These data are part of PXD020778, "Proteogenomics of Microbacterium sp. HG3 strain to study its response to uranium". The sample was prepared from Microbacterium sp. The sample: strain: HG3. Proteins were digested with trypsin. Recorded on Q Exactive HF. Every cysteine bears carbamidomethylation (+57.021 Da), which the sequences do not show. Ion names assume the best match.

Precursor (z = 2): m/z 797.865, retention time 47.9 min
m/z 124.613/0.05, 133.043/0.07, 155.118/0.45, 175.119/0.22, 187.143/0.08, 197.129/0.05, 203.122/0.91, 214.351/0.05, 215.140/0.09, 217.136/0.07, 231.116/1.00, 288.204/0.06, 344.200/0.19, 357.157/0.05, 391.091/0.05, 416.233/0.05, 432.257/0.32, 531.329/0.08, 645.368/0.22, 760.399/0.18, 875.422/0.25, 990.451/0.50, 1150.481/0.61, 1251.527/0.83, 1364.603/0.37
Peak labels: 133.043 imm C(cam); 175.119 y1; 187.143 int LT-CO; 197.129 int LT-H2O; 203.122 a2; 215.140 int LT; 231.116 b2; 288.204 y2; 344.200 b3; 391.091 int CDD; 432.257 y4; 531.329 y5; 645.368 y6; 760.399 y7; 875.422 y8; 990.451 y9; 1150.481 y10; 1251.527 y11; 1364.603 y12
Ranking:
1. VMLTCDDDNVGSIR, probability 99%
Share of listed intensity explained: 89% | Bonds covered: 11 of 13 | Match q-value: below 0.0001 | Residues the ladder does not order: V1-M2, G11-S12